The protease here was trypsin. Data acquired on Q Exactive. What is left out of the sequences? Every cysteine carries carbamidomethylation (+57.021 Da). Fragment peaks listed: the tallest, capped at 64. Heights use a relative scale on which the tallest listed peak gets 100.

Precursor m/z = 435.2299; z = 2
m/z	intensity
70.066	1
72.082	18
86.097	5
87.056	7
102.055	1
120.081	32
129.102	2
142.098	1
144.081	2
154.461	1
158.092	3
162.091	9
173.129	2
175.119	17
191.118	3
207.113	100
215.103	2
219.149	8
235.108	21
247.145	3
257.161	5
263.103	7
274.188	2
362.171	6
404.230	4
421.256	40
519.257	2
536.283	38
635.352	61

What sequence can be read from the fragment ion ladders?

The precursor at m/z 435.2299, charge 2+, has a neutral mass of 868.445 Da.

Take water plus a proton (19.018) as the start and read the y series from the C-terminus:
y1 175.119: +156.101 = R
y2 274.188: +99.069 = V
y3 421.256: +147.068 = F
y4 536.283: +115.027 = D
y5 635.352: +99.069 = V
Last y ion to MH+: 234.10 = maybe A + Y, or F + S, or H + P; order not shown

These steps get as far as <gap 234.10>VDFVR, leaving the gaps open.

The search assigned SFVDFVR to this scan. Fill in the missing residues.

234.10: SF, 234.100 by calculation
Total: 868.444 Da calculated, 868.445 Da from the precursor.

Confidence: confident, 99%
Marked peaks: 72.082: immonium V; 120.081: immonium F; 158.092: y1-NH3; 175.119: y1; 207.113: a2; 215.103: int VD; 219.149: int FV-CO; 235.108: b2; 247.145: int FV; 257.161: y2-NH3; 263.103: int DF; 274.188: y2; 362.171: int FVD; 404.230: y3-NH3; 421.256: y3; 519.257: y4-NH3; 536.283: y4; 635.352: y5